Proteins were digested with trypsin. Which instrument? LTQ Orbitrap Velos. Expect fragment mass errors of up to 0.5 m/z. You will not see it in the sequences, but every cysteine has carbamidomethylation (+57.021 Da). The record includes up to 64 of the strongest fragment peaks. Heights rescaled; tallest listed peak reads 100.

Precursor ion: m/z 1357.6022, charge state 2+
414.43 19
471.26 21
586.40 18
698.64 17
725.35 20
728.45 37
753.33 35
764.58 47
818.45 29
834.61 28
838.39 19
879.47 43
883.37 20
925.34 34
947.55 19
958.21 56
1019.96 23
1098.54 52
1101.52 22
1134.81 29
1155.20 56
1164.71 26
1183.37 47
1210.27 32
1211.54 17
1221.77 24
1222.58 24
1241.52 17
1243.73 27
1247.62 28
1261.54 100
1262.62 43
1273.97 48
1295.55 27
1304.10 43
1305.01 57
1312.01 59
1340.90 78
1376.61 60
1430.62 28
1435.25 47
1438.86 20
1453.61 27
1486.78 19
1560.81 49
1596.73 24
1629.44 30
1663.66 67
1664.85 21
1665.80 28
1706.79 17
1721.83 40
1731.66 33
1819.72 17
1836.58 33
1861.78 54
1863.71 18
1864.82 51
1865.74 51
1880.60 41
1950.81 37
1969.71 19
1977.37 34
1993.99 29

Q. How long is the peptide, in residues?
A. The peptide is 25 residues long.

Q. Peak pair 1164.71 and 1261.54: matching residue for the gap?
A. For a gap of 96.83, the match is proline (P), with residue mass 97.05.

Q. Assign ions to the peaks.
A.
  764.58 y8
  879.47 y9 +D
  1164.71 y12 +LGD
  1261.54 y13 +P
  1560.81 y16 +GKN
  1880.60 y18 +CC
  1993.99 y19 +L
  1098.54 y21(2+) +TT
  834.61 b7
  1211.54 b10 +CCG
  1453.61 b12 +KN
  1663.66 b14 +PL
  1950.81 b17 +GDD
  1486.78 y15-17
  1863.71 y18-17
  1155.20 y22(2+) or b21(2+)
  1262.62 y13 iso1
  1664.85 b14 iso1

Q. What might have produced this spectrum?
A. NCMLTTLCCGKNPLGDDEASATASK
Confidence: 99%
Runners-up: nothing close

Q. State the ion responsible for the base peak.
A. The signal at m/z 1261.54 corresponds to y13, namely the last 13 residues (PLGDDEASATASK), charge 1+.

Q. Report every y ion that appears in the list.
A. y8, y9, y12, y13, y16, y18, y19 and y21.